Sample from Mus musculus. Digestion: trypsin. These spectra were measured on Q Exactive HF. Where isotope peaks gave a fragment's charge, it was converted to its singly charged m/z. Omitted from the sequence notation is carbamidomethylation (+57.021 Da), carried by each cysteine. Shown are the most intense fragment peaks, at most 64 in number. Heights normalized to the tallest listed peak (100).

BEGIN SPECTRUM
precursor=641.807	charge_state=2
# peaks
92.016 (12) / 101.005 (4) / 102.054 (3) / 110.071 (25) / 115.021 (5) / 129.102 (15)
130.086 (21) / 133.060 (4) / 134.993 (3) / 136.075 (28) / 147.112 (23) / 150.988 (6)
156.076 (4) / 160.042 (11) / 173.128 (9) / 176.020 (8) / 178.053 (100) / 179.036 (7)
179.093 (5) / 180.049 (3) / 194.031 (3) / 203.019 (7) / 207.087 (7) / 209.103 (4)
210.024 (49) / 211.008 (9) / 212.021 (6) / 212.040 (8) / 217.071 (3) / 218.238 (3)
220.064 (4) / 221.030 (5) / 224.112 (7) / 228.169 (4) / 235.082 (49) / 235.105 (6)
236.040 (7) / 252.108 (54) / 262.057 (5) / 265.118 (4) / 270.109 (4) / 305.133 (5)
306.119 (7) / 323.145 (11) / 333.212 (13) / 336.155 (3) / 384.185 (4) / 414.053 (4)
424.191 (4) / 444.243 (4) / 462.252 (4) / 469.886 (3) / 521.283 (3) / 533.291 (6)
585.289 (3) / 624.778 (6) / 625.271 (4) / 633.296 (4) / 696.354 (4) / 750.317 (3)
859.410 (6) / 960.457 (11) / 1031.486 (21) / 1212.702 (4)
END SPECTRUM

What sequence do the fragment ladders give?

In neutral form, the 2+ precursor at m/z 641.807 has a mass of 1281.599 Da.

y ladder, starting at 19.018 for water plus a proton, read from the C-terminus:
y1 147.112: +128.094 = K
y3 333.212: +186.100 = perhaps S + V (order unknown)
y4 462.252: +129.040 = E
y5 533.291: +71.039 = A
y6 696.354: +163.063 = Y
y7 859.410: +163.056 = Y
y8 960.457: +101.047 = T
Gap between the last y ion and the whole peptide (MH+): 322.15 = a stretch that the mass alone does not identify

Series: b; read from: N-terminus; start: a proton (1.007):
b2 252.108: +251.101 = perhaps H + N (order unknown)
b3 323.145: +71.037 = A
b4 424.191: +101.046 = T
b6 750.317: +326.126 = maybe Y + Y

Sequence with mass gaps: {251.101}ATYYAE{186.100}K.

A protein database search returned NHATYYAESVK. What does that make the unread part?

The gap of 251.101 is NH, calculated 251.102.
The gap of 186.100 is SV, calculated 186.100.
Calculated mass 1281.599 Da; observed 1281.599 Da.

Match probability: 0.99
Fragment annotation: b2 = 252.11 | b2-NH3 = 235.08 | immonium Y = 136.08 | immonium H = 110.07 | y1 = 147.11 | y1-NH3 = 130.09 | y1-H2O = 129.10 | y3 = 333.21 | b3 = 323.15 | y8 = 960.46 | a2 = 224.11 | b3-NH3 = 306.12 | y7 = 859.41 | y5 = 533.29 | int. YA = 235.11 | b3-H2O = 305.13 | int. TY = 265.12 | y4-H2O = 444.24 | y2-H2O = 228.17 | y6 = 696.35 | b4 = 424.19 | int. HA = 209.10 | precursor-NH3 2+ = 633.30 | y4 = 462.25 | immonium E = 102.05 | int. ATY = 336.16 | b6 = 750.32